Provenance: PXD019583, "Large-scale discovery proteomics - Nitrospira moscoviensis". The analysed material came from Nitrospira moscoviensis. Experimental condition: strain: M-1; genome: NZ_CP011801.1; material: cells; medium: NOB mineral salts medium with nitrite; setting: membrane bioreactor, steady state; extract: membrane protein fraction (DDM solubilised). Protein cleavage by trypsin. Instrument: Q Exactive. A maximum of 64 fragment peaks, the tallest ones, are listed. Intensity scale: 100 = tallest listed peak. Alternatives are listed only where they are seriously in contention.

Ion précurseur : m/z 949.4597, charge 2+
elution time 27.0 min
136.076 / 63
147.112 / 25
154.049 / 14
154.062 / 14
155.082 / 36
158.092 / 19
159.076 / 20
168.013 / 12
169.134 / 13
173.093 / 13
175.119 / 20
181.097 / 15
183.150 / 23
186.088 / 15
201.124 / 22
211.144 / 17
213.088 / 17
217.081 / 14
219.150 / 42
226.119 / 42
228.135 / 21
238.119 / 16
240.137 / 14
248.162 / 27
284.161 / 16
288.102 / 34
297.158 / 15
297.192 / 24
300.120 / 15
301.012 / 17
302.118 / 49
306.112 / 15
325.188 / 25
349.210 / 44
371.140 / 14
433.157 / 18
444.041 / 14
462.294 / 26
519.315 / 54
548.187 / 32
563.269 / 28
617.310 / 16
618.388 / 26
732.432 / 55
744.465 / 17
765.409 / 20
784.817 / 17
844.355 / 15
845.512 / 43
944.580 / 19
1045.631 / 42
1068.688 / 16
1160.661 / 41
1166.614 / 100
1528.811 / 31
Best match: ASM(+15.99)PGMM(+15.99)DTVLNVGLTTK
Est. probability: 55%
Alternatives: ASM(+15.99)PGM(+15.99)MDTVLNVGLTTK, probability 40%
Measured neutral mass: 1896.905 Da
Fragment annotation, assuming the first: {"y1": 147.112, "b2": 159.076, "y2": 248.162, "b3-H2O": 288.102, "internal-M(+15.99)PG": 302.118, "b3": 306.112, "y3": 349.210, "internal-M(+15.99)PGM": 433.157, "y4": 462.294, "y5": 519.315, "internal-PGMM(+15.99)D": 548.187, "y6": 618.388, "y7": 732.432, "y8": 845.512, "y9": 944.580, "y10": 1045.631, "y11": 1160.661, "y15-CH4SO": 1528.811}